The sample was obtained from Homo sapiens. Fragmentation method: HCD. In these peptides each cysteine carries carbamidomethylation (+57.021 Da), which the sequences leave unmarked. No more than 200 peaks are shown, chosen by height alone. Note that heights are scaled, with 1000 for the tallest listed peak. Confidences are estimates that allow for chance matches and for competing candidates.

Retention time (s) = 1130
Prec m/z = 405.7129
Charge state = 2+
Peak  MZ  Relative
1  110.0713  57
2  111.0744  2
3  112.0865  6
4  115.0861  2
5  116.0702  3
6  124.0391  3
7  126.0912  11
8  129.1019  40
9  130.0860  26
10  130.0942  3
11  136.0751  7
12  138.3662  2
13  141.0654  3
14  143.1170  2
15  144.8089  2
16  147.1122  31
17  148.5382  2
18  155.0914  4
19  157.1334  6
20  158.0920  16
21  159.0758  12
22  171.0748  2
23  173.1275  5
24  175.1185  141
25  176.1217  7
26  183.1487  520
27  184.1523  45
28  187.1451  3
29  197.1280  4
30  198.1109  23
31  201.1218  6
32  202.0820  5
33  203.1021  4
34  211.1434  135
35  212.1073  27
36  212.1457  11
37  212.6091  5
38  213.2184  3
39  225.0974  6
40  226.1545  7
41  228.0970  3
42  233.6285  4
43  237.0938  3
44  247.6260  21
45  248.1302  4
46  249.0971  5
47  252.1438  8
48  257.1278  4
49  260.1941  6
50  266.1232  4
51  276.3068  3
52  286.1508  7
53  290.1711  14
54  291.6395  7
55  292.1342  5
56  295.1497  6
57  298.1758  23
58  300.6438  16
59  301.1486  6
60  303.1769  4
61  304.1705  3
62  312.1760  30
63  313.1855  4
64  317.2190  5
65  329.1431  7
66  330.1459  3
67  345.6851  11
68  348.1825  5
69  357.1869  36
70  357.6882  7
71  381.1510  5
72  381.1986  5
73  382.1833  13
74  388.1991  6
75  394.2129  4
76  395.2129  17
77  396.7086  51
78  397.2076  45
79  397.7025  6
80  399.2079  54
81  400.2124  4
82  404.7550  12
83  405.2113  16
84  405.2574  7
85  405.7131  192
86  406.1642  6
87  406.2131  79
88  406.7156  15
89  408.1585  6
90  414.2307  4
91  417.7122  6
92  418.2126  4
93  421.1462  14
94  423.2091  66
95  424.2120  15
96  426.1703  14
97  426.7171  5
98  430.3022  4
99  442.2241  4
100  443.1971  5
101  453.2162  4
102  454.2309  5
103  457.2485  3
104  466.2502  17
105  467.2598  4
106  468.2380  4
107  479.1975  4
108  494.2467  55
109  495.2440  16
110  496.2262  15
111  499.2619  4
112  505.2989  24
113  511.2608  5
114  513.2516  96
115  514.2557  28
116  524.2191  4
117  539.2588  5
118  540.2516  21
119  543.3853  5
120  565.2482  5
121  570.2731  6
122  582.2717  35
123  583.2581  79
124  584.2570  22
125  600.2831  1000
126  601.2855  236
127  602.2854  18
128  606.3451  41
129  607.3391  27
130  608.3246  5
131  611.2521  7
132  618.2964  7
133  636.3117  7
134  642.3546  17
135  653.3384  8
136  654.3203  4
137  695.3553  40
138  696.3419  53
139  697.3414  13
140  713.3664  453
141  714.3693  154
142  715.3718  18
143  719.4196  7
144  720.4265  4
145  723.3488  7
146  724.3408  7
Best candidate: PLSNSHR, probability 0.99
Modifications: none
Precursor mass error: -3.9 ppm
Matched intensity: 82%
Bond coverage: 6 of 6
Source protein: GA-binding protein subunit beta-2 (GABPB2, Q8TAK5)
Organism: Homo sapiens
Assignments: Imm-H 110.07; Imm-H 13C 111.07; Imm-R-NH3 112.09; y1-NH3 158.09; int. LS-CO 173.13; y1 175.12; y1 13C 176.12; a2 183.15; a2 13C 184.15; int. LS 201.12; int. SN 202.08; b2 211.14; b2 13C 212.15; int. SH 225.10; y4++ 257.13; y5-H2O++ 291.64; y5-NH3++ 292.13; y2-NH3 295.15; b3 298.18; y5++ 300.64; y5++ 13C 301.15; y2 312.18; y6-H2O++ 348.18; y6++ 357.19; y6++ 13C 357.69; y3-H2O 381.20; y3-NH3 382.18; precursor-H2O++ 396.71; precursor-H2O++ 13C 397.21; y3 399.21; y3 13C 400.21; precursor++ 405.71; precursor++ 13C 406.21; precursor++ 13C2 406.72; int. SNSH 426.17; y4-H2O 495.24; y4-NH3 496.23; y4 513.25; y4 13C 514.26; y5-H2O 582.27; y5-NH3 583.26; y5-NH3 13C 584.26; y5 600.28; y5 13C 601.29; y5 13C2 602.29; b6-H2O 618.30; b6 636.31; y6-H2O 695.36; y6-NH3 696.34; y6-NH3 13C 697.34; y6 713.37; y6 13C 714.37; y6 13C2 715.37